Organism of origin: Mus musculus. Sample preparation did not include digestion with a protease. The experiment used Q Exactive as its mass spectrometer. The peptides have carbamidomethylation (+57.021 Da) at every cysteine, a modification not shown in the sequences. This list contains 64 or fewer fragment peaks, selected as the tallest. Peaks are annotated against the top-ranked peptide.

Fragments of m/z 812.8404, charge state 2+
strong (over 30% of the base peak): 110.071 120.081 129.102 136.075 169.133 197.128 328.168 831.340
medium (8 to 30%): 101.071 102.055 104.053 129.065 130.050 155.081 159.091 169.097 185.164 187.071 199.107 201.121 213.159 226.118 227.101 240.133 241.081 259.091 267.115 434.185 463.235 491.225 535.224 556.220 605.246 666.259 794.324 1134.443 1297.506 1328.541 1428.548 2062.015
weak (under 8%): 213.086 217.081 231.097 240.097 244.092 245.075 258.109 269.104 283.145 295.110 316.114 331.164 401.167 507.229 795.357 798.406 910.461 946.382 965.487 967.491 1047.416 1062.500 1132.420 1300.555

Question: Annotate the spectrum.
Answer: 434.185 (y3) | 605.246 (y5) | 831.340 (y7) | 946.382 (y8) | 1047.416 (y9) | 1134.443 (y10) | 1297.506 (y11) | 1428.548 (y12) | 197.128 (b2) | 328.168 (b3) | 491.225 (b4) | 794.324 (b7) | 1328.541 (b12) | 169.133 (a2) | 463.235 (a4) | 1300.555 (a12) | 199.107 (internal-PE-CO) | 213.086 (internal-DP) | 217.081 (internal-TD) | 227.101 (internal-PE) | 244.092 (internal-EN) | 267.115 (internal-MY-CO) | 269.104 (internal-HM) | 295.110 (internal-MY) | 401.167 (internal-STDP) | 535.224 (internal-PENGH) | 666.259 (internal-PENGHM) | 102.055 (immonium E) | 104.053 (immonium M) | 110.071 (immonium H) | 120.081 (immonium F) | 136.075 (immonium Y)

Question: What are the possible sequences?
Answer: PVMYSTDPENGHMF
Probability: 0.99

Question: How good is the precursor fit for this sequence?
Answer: The theoretical value, m/z 812.8422, yields a relative error of -2.2 ppm.

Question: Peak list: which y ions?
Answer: y3, y5, y7, y8, y9, y10, y11 and y12.

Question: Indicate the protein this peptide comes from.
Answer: Glutathione S-transferase 3, mitochondrial (Mgst3, Q9CPU4), residues 41 to 54.

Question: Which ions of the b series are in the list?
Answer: b2, b3, b4, b7 and b12.